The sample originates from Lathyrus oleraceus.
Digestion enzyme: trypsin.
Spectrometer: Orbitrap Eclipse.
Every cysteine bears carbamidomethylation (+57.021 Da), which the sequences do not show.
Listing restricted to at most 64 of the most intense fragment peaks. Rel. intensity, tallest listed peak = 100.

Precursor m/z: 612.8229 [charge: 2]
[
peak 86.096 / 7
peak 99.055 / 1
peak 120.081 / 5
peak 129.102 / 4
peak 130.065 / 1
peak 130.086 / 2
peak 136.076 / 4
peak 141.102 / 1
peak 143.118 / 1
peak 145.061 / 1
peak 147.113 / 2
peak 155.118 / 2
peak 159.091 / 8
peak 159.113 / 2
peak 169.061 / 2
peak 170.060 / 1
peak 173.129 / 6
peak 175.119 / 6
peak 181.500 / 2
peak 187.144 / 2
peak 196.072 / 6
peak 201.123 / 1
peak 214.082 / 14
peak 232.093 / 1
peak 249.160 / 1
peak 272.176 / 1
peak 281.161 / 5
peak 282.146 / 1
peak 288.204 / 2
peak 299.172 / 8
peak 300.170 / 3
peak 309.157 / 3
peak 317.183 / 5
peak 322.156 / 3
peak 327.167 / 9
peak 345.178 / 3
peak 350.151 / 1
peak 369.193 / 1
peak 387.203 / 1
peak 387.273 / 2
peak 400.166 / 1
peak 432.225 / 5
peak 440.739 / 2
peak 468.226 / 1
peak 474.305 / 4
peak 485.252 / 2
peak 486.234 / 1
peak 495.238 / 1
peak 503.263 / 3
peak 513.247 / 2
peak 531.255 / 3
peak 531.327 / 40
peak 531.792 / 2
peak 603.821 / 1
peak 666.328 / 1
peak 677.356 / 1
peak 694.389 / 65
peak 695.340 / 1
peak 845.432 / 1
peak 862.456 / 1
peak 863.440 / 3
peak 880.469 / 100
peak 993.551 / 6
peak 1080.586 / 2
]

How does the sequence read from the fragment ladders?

For the precursor at m/z 612.8229 in charge state 2+, the neutral mass is 1223.631 Da.

Here is the y series, read from the C-terminus and starting from water plus a proton (19.018):
y1 175.119: +156.101 = R
y2 288.204: +113.085 = L/I
y3 387.273: +99.069 = V
y4 474.305: +87.032 = S
y5 531.327: +57.022 = G
y6 694.389: +163.062 = Y
y7 880.469: +186.080 = W
y8 993.551: +113.082 = L/I
y9 1080.586: +87.035 = S
Beyond the last y ion, up to the whole peptide (MH+): 144.05 = perhaps G + S (order unknown)

Reading from the N-terminal end, the b series starts at a proton (1.007):
b2 145.061: +144.054 = perhaps G + S (order unknown)
b3 232.093: +87.032 = S
b4 345.178: +113.085 = L/I
b5 531.255: +186.077 = W

So far the sequence reads <144.054>SLWYGSVLR, with masses in place of the unread parts. L is written for L/I.

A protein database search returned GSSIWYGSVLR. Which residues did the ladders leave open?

144.054: GS, 144.053 by calculation
Total: 1223.630 Da calculated, 1223.631 Da from the precursor.

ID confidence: 99%
Ions assigned:
86.096  imm L/I
136.076  imm Y
145.061  b2+
159.091  imm W
173.129  int. SI-CO
175.119  y1+
201.123  int. SI
214.082  b3-H2O+
232.093  b3+
272.176  int. IW-CO
288.204  y2+
300.170  int. IW
317.183  a4+
322.156  int. WY-CO
327.167  b4-H2O+
345.178  b4+
350.151  int. WY
369.193  int. SIW-H2O
387.203  int. SIW
387.273  y3+
432.225  y7-NH3++
440.739  y7++
474.305  y4+
503.263  a5+
513.247  b5-H2O+
531.255  b5+
531.327  y5+
531.792  y9-H2O++
603.821  prec-H2O++
677.356  y6-NH3+
694.389  y6+
862.456  y7-H2O+
863.440  y7-NH3+
880.469  y7+
993.551  y8+
1080.586  y9+